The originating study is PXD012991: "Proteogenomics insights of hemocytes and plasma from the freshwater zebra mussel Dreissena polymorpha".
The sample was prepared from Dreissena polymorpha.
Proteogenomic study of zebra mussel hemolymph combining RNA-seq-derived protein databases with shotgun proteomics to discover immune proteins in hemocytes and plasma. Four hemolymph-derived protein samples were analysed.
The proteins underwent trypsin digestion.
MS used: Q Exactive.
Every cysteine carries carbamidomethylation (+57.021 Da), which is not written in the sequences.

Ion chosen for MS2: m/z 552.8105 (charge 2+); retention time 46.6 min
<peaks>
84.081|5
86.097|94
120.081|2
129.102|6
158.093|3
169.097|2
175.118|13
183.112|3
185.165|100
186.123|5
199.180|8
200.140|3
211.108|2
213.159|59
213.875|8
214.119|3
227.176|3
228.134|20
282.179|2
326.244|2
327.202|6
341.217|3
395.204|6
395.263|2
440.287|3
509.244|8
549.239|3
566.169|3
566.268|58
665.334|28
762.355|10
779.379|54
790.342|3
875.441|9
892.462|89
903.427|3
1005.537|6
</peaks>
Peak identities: 175.118 [y1+]; 395.204 [y3+]; 509.244 [y4+]; 566.268 [y5+]; 665.334 [y6+]; 779.379 [y7+]; 892.462 [y8+]; 1005.537 [y9+]; 213.159 [b2+]; 326.244 [b3+]; 440.287 [b4+]; 158.093 [y1-NH3+]; 549.239 [y5-NH3+]; 762.355 [y7-NH3+]; 875.441 [y8-NH3+]; 185.165 [a2+]; 186.123 [int. NV-CO]; 199.180 [int. IL-CO]; 200.140 [int. LN-CO]; 214.119 [int. NV]; 227.176 [int. IL]; 228.134 [int. LN]; 327.202 [int. LNV]; 341.217 [int. ILN]; 86.097 [imm. L/I]
Ranked matches:
1. VILNVGNGYR: 99%
Monoisotopic mass: 1103.6087 Da
Explained intensity: 94%
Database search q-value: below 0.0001
Organism: Dreissena polymorpha
Residues whose order the peaks leave open: G8-Y9